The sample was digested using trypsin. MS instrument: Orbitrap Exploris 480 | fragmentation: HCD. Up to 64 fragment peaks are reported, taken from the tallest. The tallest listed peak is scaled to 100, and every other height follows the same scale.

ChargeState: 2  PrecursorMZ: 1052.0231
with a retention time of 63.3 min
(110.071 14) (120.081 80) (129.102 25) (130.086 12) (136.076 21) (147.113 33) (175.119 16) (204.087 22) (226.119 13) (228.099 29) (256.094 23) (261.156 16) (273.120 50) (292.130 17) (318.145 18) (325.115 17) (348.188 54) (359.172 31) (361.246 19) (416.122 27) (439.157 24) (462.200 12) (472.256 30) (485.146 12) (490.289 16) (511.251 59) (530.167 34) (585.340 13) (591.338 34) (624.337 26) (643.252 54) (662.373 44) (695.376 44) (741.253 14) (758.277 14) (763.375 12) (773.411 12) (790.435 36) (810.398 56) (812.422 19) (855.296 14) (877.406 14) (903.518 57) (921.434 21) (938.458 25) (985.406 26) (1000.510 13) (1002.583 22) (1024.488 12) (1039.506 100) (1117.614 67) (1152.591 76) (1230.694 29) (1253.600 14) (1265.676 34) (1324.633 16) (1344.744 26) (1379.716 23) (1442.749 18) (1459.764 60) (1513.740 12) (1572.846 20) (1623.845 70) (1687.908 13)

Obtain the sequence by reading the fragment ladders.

The neutral mass of the precursor (m/z 1052.0231, 2+) is 2102.032 Da.

The y series goes from the C-terminus, and its starting value is water plus a proton (19.018):
y1 147.113: +128.095 = K
y2 261.156: +114.043 = N
y3 348.188: +87.032 = S
y4 511.251: +163.063 = Y
y5 624.337: +113.086 = L/I
y6 695.376: +71.039 = A
y7 810.398: +115.022 = D
y8 938.458: +128.060 = Q
y9 1039.506: +101.048 = T
y10 1152.591: +113.085 = L/I
y11 1265.676: +113.085 = L/I
y12 1379.716: +114.040 = N
y14 1623.845: +244.129 = perhaps F + P, or L/I + M (order unknown)
Whole peptide (MH+) minus the last y ion: 479.19 = an unresolved gap

Sequence with mass gaps: <gap 479.19><gap 244.129>NLLTQDALYSNK. Mass does not tell L from I, so L stands for either.

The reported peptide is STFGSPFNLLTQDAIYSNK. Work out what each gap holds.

479.19 Da is STFGS, whose residues add up to 479.202.
244.129 Da is PF, whose residues add up to 244.121.
Calculated mass 2102.032 Da; observed 2102.032 Da.

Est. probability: 99%
Identified fragments: 120.081: immonium F, 129.102: y1-H2O, 130.086: y1-NH3, 136.076: immonium Y, 147.113: y1, 261.156: y2, 292.130: internal-FGS, 318.145: b3-H2O, 348.188: y3, 359.172: internal-PFN, 462.200: b5-H2O, 472.256: internal-PFNL, 511.251: y4, 585.340: internal-PFNLL, 624.337: y5, 695.376: y6, 810.398: y7, 812.422: y14 2+, 921.434: y8-NH3, 938.458: y8, 1039.506: y9, 1152.591: y10, 1265.676: y11, 1379.716: y12, 1623.845: y14